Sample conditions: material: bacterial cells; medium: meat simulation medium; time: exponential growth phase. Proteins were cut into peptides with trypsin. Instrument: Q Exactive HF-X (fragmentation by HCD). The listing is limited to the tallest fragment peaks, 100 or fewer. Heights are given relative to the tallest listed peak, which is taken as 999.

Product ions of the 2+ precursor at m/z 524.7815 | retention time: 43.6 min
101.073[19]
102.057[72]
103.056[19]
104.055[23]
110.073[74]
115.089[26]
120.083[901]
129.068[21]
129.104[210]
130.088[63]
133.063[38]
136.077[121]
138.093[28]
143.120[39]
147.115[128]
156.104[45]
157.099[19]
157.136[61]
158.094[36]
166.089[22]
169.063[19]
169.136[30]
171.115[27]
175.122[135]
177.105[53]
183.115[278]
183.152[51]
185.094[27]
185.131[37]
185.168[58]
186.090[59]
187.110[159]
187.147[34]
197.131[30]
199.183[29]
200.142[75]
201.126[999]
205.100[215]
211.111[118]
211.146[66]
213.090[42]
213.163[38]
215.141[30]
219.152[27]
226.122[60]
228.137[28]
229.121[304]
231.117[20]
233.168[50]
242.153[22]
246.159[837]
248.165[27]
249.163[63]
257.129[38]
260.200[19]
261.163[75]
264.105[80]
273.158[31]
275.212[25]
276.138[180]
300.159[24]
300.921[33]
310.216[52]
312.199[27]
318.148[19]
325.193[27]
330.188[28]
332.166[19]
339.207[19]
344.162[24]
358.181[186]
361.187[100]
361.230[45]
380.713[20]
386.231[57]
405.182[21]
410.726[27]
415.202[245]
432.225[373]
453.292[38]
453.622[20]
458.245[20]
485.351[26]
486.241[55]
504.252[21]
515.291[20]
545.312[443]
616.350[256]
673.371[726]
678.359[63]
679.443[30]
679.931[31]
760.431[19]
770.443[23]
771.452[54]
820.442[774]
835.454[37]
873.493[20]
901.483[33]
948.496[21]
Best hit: EVFGAIADAR
Chance of being right: 99%
Could also be: n/a
Mods: none; Calculated monoisotopic mass: 1047.5349 Da; Bond coverage: 8 of 9; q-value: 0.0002; Source protein: LemA family protein (RAK27_04945, A0AAW9JR53); Taxon: Carnobacterium maltaromaticum; Precursor neutral mass: 1047.548 Da
Peaks accounted for: 101.07 -> GA-28 internal, 102.06 -> a1, 120.08 -> imm. F, 129.07 -> GA internal, 157.14 -> AI-28 internal, 158.09 -> y1-17, 175.12 -> y1, 177.11 -> FG-28 internal, 185.13 -> AI internal, 201.13 -> a2, 205.10 -> FG internal, 211.11 -> b2-18, 229.12 -> b2, 242.15 -> GAI internal, 246.16 -> y2, 273.16 -> y5^2, 276.14 -> FGA internal, 300.16 -> IAD internal, 344.16 -> y3-17, 358.18 -> b3-18, 361.19 -> y3, 410.73 -> y8^2, 415.20 -> b4-18, 432.23 -> y4, 486.24 -> b5-18, 504.25 -> b5, 545.31 -> y5, 616.35 -> y6, 673.37 -> y7, 820.44 -> y8